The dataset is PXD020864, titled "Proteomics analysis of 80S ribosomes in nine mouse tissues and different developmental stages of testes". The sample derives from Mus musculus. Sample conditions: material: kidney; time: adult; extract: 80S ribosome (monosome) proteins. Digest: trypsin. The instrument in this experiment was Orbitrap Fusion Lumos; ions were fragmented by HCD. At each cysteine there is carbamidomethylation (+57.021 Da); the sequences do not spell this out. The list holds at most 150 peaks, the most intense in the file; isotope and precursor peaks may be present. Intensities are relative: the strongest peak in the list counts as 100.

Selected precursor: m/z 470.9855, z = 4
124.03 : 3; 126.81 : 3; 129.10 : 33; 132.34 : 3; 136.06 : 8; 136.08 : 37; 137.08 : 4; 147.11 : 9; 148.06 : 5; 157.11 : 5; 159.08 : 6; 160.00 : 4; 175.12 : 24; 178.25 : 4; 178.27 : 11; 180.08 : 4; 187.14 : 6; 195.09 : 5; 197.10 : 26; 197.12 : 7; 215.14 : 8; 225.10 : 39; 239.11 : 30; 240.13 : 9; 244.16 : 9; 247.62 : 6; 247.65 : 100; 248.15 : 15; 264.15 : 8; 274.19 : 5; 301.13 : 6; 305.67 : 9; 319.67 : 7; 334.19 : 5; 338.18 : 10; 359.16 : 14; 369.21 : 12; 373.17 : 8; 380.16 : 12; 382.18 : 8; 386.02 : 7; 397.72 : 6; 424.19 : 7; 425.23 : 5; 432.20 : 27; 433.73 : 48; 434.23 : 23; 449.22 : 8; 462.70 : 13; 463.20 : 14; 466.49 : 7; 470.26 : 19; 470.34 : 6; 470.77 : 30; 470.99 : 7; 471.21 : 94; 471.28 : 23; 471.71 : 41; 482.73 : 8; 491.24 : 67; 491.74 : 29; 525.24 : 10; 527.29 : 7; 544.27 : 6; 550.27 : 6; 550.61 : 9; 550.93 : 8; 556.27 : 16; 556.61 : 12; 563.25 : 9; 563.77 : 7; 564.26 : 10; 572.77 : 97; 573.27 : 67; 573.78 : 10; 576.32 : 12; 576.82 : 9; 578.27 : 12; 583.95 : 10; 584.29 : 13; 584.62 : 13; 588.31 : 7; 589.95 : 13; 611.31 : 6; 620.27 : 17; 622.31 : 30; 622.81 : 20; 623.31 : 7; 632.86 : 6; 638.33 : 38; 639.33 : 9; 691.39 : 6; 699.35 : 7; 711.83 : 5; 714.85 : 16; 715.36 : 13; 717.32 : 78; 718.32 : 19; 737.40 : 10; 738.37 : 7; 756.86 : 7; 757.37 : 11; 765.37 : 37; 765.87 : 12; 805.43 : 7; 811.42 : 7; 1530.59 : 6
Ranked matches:
1) ITHTGQVYDEKDYRR | 0.99
Modified residues: none
Chemical formula: C81H125N25O27
Monoisotopic mass: 1879.9177 Da
Mass error: -2.5 ppm
Bonds covered: 11 of 14
Protein: NADH dehydrogenase [ubiquinone] iron-sulfur protein 6, mitochondrial (Ndufs6, P52503)
Location: 31-45
Species: Mus musculus
Measured neutral mass: 1879.913 Da
Stretches of unproven order: G5-Q6, K11-D12, Y13-R14
Ions assigned: 247.65 -> y3 2+; 572.77 -> b10 2+; 491.24 -> y7 2+; 573.27 -> b10 2+ M+1; 433.73 -> y6 2+; 638.33 -> b6; 136.08 -> immonium Y; 765.37 -> y12 2+; 239.11 -> int TH; 622.31 -> y9 2+; 491.74 -> y7 2+ M+1; 175.12 -> y1; 434.23 -> y6 2+ M+1; 622.81 -> y9 2+ M+1; 714.85 -> y11 2+; 556.27 -> y13 3+; 248.15 -> y3 2+ M+1; 589.95 -> y14 3+; 556.61 -> y13 3+ M+1; 765.87 -> y12 2+ M+1; 573.78 -> b10 2+ M+2; 737.40 -> b7; 639.33 -> b6 M+1; 482.73 -> y7-NH3 2+; 382.18 -> y8 3+; 215.14 -> b2; 373.17 -> int DEK; 756.86 -> y12-NH3 2+; 623.31 -> y9 2+ M+2; 424.19 -> int HTGQ; 319.67 -> b6 2+; 187.14 -> a2; 159.08 -> int TG; 157.11 -> y1-H2O; 334.19 -> b3-H2O; 137.08 -> immonium Y M+1